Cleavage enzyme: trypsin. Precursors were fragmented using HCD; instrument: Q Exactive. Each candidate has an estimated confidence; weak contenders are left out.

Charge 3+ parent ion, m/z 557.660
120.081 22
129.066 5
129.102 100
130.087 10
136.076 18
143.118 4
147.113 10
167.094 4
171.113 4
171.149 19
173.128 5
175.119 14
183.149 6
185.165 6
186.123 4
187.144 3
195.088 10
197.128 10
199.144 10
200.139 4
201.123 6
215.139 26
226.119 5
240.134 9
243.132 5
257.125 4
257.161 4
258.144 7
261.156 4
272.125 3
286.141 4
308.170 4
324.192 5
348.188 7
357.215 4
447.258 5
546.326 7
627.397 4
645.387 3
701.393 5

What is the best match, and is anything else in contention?
EILGEKVEKVVVSNK [99%]

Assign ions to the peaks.
y1-18: 129.102
y1-17: 130.087
y1: 147.113
a2: 215.139
b2: 243.132
y2: 261.156
y3: 348.188
internal EKV: 357.215
y4: 447.258
y5: 546.326
y6: 645.387

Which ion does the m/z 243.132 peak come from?
Identity of m/z 243.132: b2 - the first 2 residues (EI), charge 1+.

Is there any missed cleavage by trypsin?
2 found, after K6 and K9.